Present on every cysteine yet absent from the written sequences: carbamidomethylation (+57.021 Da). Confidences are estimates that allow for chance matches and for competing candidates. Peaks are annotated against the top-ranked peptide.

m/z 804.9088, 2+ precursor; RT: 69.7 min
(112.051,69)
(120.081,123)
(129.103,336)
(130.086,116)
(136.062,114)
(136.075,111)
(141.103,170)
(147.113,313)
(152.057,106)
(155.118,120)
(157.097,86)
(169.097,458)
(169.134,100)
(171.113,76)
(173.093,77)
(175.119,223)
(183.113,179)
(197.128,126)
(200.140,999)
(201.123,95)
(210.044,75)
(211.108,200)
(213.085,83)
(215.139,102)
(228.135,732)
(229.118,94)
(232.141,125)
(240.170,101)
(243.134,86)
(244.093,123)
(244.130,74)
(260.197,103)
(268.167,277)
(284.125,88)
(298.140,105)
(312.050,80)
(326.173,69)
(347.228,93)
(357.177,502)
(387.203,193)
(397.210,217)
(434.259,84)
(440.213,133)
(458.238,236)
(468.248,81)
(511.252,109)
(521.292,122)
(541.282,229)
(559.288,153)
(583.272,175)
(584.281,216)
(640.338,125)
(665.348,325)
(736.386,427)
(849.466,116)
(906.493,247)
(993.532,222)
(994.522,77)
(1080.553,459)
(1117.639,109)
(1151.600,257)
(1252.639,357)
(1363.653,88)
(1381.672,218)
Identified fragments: y1 = 147.11, y2 = 260.20, y3 = 347.23, y4 = 434.26, y5 = 521.29, y7 = 665.35, y8 = 736.39, y9 = 849.47, y10 = 906.49, y11 = 993.53, y12 = 1080.55, y13 = 1151.60, y14 = 1252.64, y15 = 1381.67, b2 = 228.14, b3 = 357.18, y1-H2O = 129.10, y1-NH3 = 130.09, y15-H2O = 1363.65, b2-NH3 = 211.11, b4-H2O = 440.21, b5-H2O = 511.25, a2 = 200.14, internal-GI = 171.11, internal-TA = 173.09, internal-SI-H2O = 183.11, internal-SI = 201.12, internal-LE-CO = 215.14, internal-LE = 243.13
Top candidate: NLETASSGIAGSSSSIK (almost certain)
Chemical formula: C65H113N19O28
Error: +1.7 ppm
Cleavages seen: 14 of 16
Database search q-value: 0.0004
From protein: Domain of unknown function WSN domain-containing protein (CELE_M70.1, U4PFG4)
Location: 547-563

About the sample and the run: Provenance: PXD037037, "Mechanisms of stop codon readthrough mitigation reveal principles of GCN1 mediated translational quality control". Species in the dataset: Caenorhabditis elegans and Homo sapiens. The proteins had been digested by trypsin. MS/MS on Q Exactive HF, fragmentation by HCD.